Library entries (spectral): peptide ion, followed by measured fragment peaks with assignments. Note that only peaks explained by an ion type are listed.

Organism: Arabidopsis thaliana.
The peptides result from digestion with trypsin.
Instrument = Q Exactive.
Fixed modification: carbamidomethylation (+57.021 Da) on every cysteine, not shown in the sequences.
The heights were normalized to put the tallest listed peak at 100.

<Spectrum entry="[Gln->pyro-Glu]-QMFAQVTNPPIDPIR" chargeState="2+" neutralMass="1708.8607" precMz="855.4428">
<peak_mz>120.082 807.479 385.258 390.149 1022.571 461.185 175.120 1121.638 589.241 921.523 201.124 219.114 347.173</peak_mz>
<intensity>100 91 78 53 41 37 21 20 18 17 16 15 14</intensity>
<annotation>"imm(F)" "y7" "y3" "b3" "y9" "b4" "y1" "y10" "b5" "y8" "int VT" "int FA" "int FAQ"</annotation>
</Spectrum>
P(correct): 0.99

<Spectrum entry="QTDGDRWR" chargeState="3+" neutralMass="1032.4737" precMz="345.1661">
<peak_mz>402.692 259.154 339.163 175.120 361.199 453.217 394.182 500.279 336.665 672.322 158.093 173.056 213.088 329.158 393.687 316.670 308.156 327.132 212.104 615.303 787.355 145.061 384.155 159.092</peak_mz>
<intensity>100 88 71 49 41 29 24 20 17 15 12 12 12 11 10 10 10 6 6 6 6 6 6 5</intensity>
<annotation>"y6²⁺" "y3²⁺" "prec-H2O³⁺" "y1" "y2" "y7²⁺" "y6-NH3²⁺" "y3-NH3" "y5-NH3²⁺" "y5-NH3" "y1-NH3" "int DG" "b2-NH3" "int GDR" "y6-H2O²⁺" "y4²⁺" "y4-NH3²⁺" "b3-H2O" "b2-H2O" "y4-NH3" "y6-NH3" "int DG-CO" "b4-H2O" "imm(W)"</annotation>
</Spectrum>
P(correct): 0.99

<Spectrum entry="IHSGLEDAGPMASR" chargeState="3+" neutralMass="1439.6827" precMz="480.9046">
<peak_mz>561.284 464.231 618.306 281.146 333.190 752.363 175.120 862.411 251.152 508.291 689.342</peak_mz>
<intensity>100 95 73 66 60 56 52 43 41 32 22</intensity>
<annotation>"y5" "y4" "y6" "y5²⁺" "y3" "b7" "y1" "b9-H2O" "b2" "b5" "y7"</annotation>
</Spectrum>
P(correct): 0.99